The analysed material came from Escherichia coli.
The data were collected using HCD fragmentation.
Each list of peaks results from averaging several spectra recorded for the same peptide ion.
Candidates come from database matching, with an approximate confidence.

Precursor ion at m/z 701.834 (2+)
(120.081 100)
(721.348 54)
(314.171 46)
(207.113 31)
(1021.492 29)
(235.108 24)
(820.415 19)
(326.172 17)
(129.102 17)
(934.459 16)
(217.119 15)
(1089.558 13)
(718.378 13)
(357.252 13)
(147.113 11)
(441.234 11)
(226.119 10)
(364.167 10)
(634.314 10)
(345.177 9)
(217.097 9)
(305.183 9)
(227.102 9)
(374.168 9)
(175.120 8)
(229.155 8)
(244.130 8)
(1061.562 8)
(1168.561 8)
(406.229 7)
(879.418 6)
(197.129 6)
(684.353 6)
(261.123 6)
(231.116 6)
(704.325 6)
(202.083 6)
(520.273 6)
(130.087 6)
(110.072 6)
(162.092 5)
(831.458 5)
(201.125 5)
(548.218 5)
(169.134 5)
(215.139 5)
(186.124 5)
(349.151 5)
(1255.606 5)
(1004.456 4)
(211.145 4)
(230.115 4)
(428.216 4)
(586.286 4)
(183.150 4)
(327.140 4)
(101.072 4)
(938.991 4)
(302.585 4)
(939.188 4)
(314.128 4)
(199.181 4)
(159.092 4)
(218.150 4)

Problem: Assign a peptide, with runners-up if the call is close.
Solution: FSFSNVSNNTSAK, probability 99%

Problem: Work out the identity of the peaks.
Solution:
ion	m/z
Imm-F	120.081
y1-H2O	129.102
y1-NH3	130.087
y1	147.113
y2-NH3	201.125
internal SN	202.083
a2	207.113
b2-H2O	217.097
y2	218.150
b2	235.108
y3	305.183
internal FSN	349.151
b3-H2O	364.167
internal NTSA	374.168
y4	406.229
y5	520.273
y6	634.314
y7-NH3	704.325
y7	721.348
y8	820.415
y9	934.459
y10-NH3	1004.456
y10	1021.492
y11	1168.561

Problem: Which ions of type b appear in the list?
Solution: b2.

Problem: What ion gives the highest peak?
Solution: Peak m/z 120.081 -> Imm-F: the immonium ion of phenylalanine.

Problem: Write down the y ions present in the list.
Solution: y1, y2, y3, y4, y5, y6, y7, y8, y9, y10 and y11.

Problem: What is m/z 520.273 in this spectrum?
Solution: m/z 520.273 represents y5, namely the last 5 residues (NTSAK), charge 1+.